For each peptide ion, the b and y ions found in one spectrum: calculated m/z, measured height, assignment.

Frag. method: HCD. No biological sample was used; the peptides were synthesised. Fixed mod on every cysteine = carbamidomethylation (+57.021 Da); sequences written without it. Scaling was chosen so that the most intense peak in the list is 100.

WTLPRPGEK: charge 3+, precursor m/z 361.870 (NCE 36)
796.468 | 3 [y7]
683.383 | 100 [y6]
586.331 | 11 [y5]
430.230 | 33 [y4]
398.737 | 2 [y7^2]
342.195 | 21 [y6^2]
333.177 | 7 [y3]
276.155 | 3 [y2]
147.113 | 37 [y1]

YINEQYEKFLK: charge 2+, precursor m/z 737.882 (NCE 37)
1311.694 | 7 [y10]
1215.568 | 8 [b9]
1198.610 | 95 [y9]
1084.567 | 29 [y8]
955.525 | 31 [y7]
940.405 | 24 [b7]
827.466 | 71 [y6]
811.362 | 5 [b6]
664.403 | 45 [y5]
656.351 | 7 [y10^2]
648.299 | 9 [b5]
599.809 | 19 [y9^2]
542.787 | 8 [y8^2]
535.360 | 88 [y4]
520.240 | 20 [b4]
407.265 | 72 [y3]
391.198 | 43 [b3]
277.155 | 86 [b2]
260.197 | 52 [y2]
147.113 | 100 [y1]

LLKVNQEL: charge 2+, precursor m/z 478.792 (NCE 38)
843.493 | 14 [y7]
825.483 | 5 [b7]
730.409 | 44 [y6]
568.382 | 25 [b5]
503.246 | 5 [y4]
454.339 | 47 [b4]
389.203 | 5 [y3]
355.270 | 10 [b3]
348.724 | 3 [b6^2]
284.694 | 5 [b5^2]
261.145 | 3 [y2]
227.175 | 37 [b2]
132.102 | 100 [y1]

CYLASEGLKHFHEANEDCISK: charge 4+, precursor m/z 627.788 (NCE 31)
1202.511 | 12 [y10]
1065.452 | 28 [y9]
1036.479 | 36 [y18^2]
1001.442 | 41 [b17^2]
1000.960 | 53 [y17^2]
957.444 | 17 [y16^2]
936.409 | 44 [y8]
892.923 | 70 [y15^2]
865.372 | 41 [y7]
864.412 | 12 [y14^2]
807.870 | 25 [y13^2]
783.371 | 26 [y20^3]
743.823 | 30 [y12^2]
729.016 | 72 [y19^3]
691.322 | 100 [y18^3]
667.643 | 64 [y17^3]
638.632 | 8 [y16^3]
601.759 | 22 [y10^2]
595.618 | 37 [y15^3]
507.260 | 38 [y4]
437.185 | 33 [b3]
387.190 | 8 [b10^3]
347.229 | 7 [y3]
324.101 | 69 [b2]
234.145 | 54 [y2]
147.113 | 71 [y1]

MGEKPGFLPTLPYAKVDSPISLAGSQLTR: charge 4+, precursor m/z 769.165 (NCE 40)
1502.771 | 2 [b14]
1443.780 | 5 [y14]
1344.712 | 6 [y13]
1229.685 | 7 [y12]
1171.627 | 11 [b22^2]
1171.618 | 11 [b11]
1142.653 | 7 [y11]
1058.534 | 10 [b10]
1045.600 | 2 [y10]
966.500 | 3 [b18^2]
957.486 | 3 [b9]
952.018 | 2 [y18^2]
932.516 | 32 [y9]
922.984 | 2 [b17^2]
865.471 | 1 [b16^2]
860.433 | 35 [b8]
845.484 | 13 [y8]
786.441 | 2 [y15^2]
747.349 | 16 [b7]
732.400 | 73 [y7]
716.371 | 2 [b13^2]
661.363 | 100 [y6]
604.341 | 17 [y5]
600.281 | 2 [b6]
586.313 | 3 [b11^2]
577.316 | 3 [b16^3]
529.771 | 4 [b10^2]
517.309 | 10 [y4]
479.247 | 3 [b9^2]
446.207 | 6 [b4]
430.720 | 4 [b8^2]
389.251 | 13 [y3]
374.178 | 1 [b7^2]
318.112 | 11 [b3]
276.167 | 12 [y2]
189.069 | 6 [b2]
175.119 | 28 [y1]

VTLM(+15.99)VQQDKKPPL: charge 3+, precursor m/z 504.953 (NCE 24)
1052.610 | 1 [y9]
825.483 | 1 [y7]
707.392 | 65 [y12^2]
656.868 | 100 [y11^2]
600.326 | 31 [y10^2]
582.397 | 2 [y5]
560.311 | 1 [b5]
526.809 | 12 [y9^2]
477.274 | 4 [y8^2]
461.243 | 3 [b4]
454.302 | 1 [y4]
413.245 | 1 [y7^2]
326.207 | 18 [y3]
314.207 | 1 [b3]
229.155 | 3 [y2]
201.123 | 30 [b2]
132.102 | 4 [y1]